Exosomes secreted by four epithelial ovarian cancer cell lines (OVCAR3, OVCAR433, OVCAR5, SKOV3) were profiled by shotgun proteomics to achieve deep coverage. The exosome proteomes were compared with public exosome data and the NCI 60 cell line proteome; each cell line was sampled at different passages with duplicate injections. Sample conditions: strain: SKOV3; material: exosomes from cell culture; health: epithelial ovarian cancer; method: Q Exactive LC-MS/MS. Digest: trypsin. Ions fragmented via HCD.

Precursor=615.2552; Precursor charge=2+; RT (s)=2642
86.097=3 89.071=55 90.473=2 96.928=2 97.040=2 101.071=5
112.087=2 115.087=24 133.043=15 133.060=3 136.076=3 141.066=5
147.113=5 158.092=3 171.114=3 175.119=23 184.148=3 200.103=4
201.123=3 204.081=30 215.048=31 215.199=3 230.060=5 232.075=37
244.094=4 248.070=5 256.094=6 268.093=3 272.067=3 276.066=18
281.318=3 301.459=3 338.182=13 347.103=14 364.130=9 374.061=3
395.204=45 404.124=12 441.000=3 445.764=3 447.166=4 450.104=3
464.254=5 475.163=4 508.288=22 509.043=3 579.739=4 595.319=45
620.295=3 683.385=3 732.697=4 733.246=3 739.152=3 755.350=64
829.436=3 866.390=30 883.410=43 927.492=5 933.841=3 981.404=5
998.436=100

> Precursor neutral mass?
The neutral mass is 1228.496 Da, from (m/z − 1.00728) × 2.

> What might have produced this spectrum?
AC[Carbamidomethyl]DQC[Carbamidomethyl]SLGYR
How sure: almost certain

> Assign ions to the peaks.
998.436,y8
755.350,y6
595.319,y5
395.204,y3
883.410,y7
232.075,b2
866.390,y7-NH3
204.081,a2
175.119,y1
508.288,y4
276.066,int(C[Carbamidomethyl]D)
133.043,Imm-C(cam)
347.103,b3
338.182,y2
404.124,int(C[Carbamidomethyl]DQ)
981.404,y8-NH3
101.071,Imm-Q
230.060,int(C[Carbamidomethyl]S-H2O)
248.070,int(C[Carbamidomethyl]S)
579.739,y9++
244.094,int(DQ)
447.166,a4
475.163,b4
201.123,int(SL)
158.092,y1-NH3
136.076,Imm-Y
86.097,Imm-L/I
171.114,int(LG)
112.087,Imm-R-NH3

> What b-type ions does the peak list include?
b2, b3 and b4.

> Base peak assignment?
That's y8 at m/z 998.436, in other words the last 8 residues (DQCSLGYR), charge 1+.

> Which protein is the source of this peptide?
Laminin subunit alpha-1 (LAMA1, P25391), residues 1073 to 1082.

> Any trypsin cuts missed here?
Zero missed sites.